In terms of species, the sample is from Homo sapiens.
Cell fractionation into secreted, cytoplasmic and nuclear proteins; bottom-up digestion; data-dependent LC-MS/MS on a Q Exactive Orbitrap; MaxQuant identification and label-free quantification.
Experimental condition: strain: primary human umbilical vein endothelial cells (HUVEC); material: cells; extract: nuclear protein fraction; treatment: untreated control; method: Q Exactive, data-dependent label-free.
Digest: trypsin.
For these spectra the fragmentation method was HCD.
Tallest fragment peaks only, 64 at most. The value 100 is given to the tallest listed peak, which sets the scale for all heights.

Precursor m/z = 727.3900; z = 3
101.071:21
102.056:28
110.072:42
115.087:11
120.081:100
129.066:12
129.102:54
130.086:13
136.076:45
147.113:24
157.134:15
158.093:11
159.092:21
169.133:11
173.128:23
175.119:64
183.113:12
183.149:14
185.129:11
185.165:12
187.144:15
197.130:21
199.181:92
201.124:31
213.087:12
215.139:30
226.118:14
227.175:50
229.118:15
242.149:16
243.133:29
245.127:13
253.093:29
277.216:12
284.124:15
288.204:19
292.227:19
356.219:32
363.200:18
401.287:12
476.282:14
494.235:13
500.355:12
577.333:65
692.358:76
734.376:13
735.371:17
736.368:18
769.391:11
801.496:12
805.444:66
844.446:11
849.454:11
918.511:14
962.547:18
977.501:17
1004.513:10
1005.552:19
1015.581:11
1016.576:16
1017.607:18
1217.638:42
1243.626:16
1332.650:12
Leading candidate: LLEILQHDPDSILDTLTSR as its M+1 isotope 85%; alternatively something else 15%
Modified residues: none | Elemental formula: C95H159N25O33 | Monoisotopic mass: 2178.1532 Da | Intensity explained: 61% | Bond coverage: 12 of 18 | Protein: Caspase recruitment domain-containing protein 6 (CARD6, Q9BX69) | Residues: 18-36 | Organism: Homo sapiens | Observed mass: 2179.148 Da (M+1 peak) | Residues whose order the peaks leave open: I4-Q6, P9-D10, S11-I12, T17-S18
Peaks accounted for: 175.119 (y(1)); 363.200 (y(3)); 476.282 (y(4)); 577.333 (y(5)); 692.358 (y(6)); 805.444 (y(7)); 1005.552 (y(9)); 1217.638 (y(11)); 1332.650 (y(12)); 735.371 (y(13)(2+)); 227.175 (b(2)); 356.219 (b(3)); 962.547 (b(8)); 158.093 (y(1)-NH3); 245.127 (y(2)-NH3); 1243.626 (b(11)-H2O); 199.181 (a(2)); 173.128 (internal SI-CO); 183.113 (internal SI-H2O); 187.144 (internal TL-CO); 197.130 (internal TL-H2O); 201.124 (internal SI); 213.087 (internal DP); 215.139 (internal TL); 229.118 (internal LD); 242.149 (internal LQ); 243.133 (internal LE); 253.093 (internal HD); 494.235 (internal LQHD); 101.071 (imm(Q)); 102.056 (imm(E)); 110.072 (imm(H))